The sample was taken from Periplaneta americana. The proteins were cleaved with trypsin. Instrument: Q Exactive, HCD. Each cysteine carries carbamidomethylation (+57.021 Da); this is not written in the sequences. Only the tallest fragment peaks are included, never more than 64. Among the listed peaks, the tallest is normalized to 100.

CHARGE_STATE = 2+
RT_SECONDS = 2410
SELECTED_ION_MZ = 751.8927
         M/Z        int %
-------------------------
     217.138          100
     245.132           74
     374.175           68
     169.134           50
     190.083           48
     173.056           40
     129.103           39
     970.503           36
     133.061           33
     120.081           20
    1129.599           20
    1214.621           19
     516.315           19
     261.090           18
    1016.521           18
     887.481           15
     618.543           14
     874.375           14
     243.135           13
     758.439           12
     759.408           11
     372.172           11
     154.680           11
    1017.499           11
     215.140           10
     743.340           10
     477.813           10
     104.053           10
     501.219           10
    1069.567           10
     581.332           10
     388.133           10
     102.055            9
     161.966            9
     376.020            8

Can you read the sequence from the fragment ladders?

Precursor m/z = 751.8927, charge = 2+, neutral mass = 1501.771 Da.

Start at 19.018 (water plus a proton) and follow the y series from the C-terminus:
y1 133.061: +114.043 = N
y2 190.083: +57.022 = G
y ion 516.315: +326.232 = an unassigned stretch
y ion 758.439: +242.124 = a gap consistent with E + L/I, or K + N
y ion 887.481: +129.042 = E
y ion 1016.521: +129.040 = E
y ion 1129.599: +113.078 = L/I
Delta mass, final y ion to intact peptide (MH+): 373.18 = an unassigned stretch

b series, N-terminal end first, starting from the mass of a proton (1.007):
b2 245.132: +244.125 = a gap consistent with F + P, or L/I + M
b3 374.175: +129.043 = E
b ion 874.375: +500.200 = an unassigned stretch
b ion 1214.621: +340.246 = an unassigned stretch
Whole peptide (MH+, less water) minus the last b ion: 270.15 = a gap consistent with N + R

Between the cleavages of b 874.375 and y 758.439, by the precursor mass: 129.03 = E
Between the cleavages of b 874.375 and y 516.315, by the precursor mass: 113.10 = L/I
Between the cleavages of b 1214.621 and y 516.315, by the precursor mass: 227.15 = a gap consistent with A + R, or K + V
Between the cleavages of b 1214.621 and y 190.083, by the precursor mass: 99.08 = V

The steps fix {244.125}ELEEEL{227.15}VGN, where a mass stands for residues that they leave open. L is written for L/I.

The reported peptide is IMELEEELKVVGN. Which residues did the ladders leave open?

The gap of 244.125 is IM, calculated 244.125.
The gap of 227.15 is KV, calculated 227.163.
Total: 1501.770 Da calculated, 1501.771 Da from the precursor.

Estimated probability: 99%
Matched peaks:
| m/z | ion |
|---|---|
| 102.055 | Imm-E |
| 104.053 | Imm-M |
| 133.061 | y1 |
| 173.056 | y2-NH3 |
| 190.083 | y2 |
| 215.140 | EL-CO internal |
| 217.138 | a2 |
| 243.135 | EL internal |
| 245.132 | b2 |
| 261.090 | ME internal |
| 374.175 | b3 |
| 388.133 | EEE internal |
| 501.219 | ELEE internal |
| 516.315 | y5 |
| 758.439 | y7 |
| 874.375 | b7 |
| 887.481 | y8 |
| 1016.521 | y9 |
| 1129.599 | y10 |
| 1214.621 | b10 |